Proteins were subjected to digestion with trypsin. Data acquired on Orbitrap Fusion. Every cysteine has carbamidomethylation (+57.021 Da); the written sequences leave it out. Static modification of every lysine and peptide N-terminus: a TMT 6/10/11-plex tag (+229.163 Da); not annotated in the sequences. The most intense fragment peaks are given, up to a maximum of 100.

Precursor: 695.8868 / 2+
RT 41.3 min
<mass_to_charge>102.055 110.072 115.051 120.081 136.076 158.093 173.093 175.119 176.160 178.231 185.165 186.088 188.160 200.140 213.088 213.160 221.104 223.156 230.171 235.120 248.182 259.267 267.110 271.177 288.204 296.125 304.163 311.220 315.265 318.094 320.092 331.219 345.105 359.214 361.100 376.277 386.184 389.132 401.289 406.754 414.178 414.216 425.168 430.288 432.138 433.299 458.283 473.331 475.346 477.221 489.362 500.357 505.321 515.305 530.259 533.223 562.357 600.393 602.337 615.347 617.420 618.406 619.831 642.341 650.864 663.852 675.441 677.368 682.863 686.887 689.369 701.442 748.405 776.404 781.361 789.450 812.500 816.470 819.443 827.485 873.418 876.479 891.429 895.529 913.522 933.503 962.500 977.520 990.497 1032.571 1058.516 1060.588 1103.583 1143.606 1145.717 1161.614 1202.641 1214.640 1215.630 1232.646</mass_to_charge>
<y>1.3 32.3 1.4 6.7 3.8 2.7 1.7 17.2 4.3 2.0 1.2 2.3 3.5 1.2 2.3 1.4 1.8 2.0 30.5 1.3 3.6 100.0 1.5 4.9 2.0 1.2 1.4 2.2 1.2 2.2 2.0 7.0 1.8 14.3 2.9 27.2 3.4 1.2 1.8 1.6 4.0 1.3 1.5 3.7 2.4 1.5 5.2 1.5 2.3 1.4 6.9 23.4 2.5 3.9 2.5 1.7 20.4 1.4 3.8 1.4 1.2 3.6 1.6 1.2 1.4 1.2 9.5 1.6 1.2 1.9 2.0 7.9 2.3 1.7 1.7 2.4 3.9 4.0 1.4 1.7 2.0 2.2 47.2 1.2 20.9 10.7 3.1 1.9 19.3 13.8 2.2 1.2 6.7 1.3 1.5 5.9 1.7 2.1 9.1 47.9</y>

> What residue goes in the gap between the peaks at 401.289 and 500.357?
Peak-to-peak difference 99.068; matches valine (V), residue mass 99.068.

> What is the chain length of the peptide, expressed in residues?
Residue count: 11.

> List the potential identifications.
1. EVGSSSDVIIR - confident, 99%

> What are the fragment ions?
  102.06 imm E
  158.09 y1-NH3
  175.12 y1
  230.17 intact tag
  271.18 y2-NH3
  288.20 y2
  331.22 a1
  359.21 b1
  401.29 y3
  430.29 a2
  458.28 b2
  500.36 y4
  515.31 b3
  602.34 b4
  686.89 prec-H2O²⁺
  689.37 b5
  748.41 a6
  776.40 b6
  789.45 y7
  873.42 b7-H2O
  876.48 y8
  891.43 b7
  933.50 y9
  962.50 a8
  990.50 b8
  1032.57 y10
  1103.58 b9